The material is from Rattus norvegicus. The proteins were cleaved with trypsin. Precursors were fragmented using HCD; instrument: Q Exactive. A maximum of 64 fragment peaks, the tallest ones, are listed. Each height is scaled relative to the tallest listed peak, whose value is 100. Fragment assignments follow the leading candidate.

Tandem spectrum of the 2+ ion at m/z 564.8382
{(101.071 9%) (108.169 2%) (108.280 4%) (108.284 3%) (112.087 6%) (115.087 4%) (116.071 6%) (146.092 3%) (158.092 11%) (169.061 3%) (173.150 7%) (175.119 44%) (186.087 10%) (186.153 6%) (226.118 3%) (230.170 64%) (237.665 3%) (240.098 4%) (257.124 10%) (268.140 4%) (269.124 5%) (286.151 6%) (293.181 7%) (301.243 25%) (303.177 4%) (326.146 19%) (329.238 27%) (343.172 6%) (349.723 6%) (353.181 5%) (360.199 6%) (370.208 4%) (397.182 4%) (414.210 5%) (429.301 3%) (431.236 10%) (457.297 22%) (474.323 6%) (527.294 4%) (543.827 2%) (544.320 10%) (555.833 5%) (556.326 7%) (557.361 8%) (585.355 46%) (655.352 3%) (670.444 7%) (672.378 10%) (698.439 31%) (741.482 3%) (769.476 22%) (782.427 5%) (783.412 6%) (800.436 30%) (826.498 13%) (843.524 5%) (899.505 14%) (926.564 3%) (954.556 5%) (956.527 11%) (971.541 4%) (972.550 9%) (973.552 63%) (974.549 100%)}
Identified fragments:
- 101.07: immonium Q
- 112.09: immonium R-NH3
- 158.09: y1-NH3
- 175.12: y1
- 186.09: int. GQ
- 230.17: whole tag
- 257.12: int. QQ
- 286.15: y2-NH3
- 301.24: a1
- 303.18: y2
- 329.24: b1
- 343.17: y3-NH3
- 360.20: y3
- 370.21: int. QQL
- 414.21: y4-NH3
- 429.30: a2
- 431.24: y4
- 457.30: b2
- 527.29: y5-NH3
- 544.32: y5
- 555.83: precursor-H2O++
- 556.33: precursor-NH3++
- 557.36: a3
- 585.36: b3
- 655.35: y6-NH3
- 670.44: a4
- 672.38: y6
- 698.44: b4
- 741.48: a5
- 769.48: b5
- 783.41: y7-NH3
- 800.44: y7
- 826.50: b6
- 926.56: a7
- 954.56: b7
Peptide: [TMT6plex]-VQQLAGQR [0.99]
Cleavages seen: 7 of 7
Observed mass: 1127.662 Da
Residues the ladder does not order: none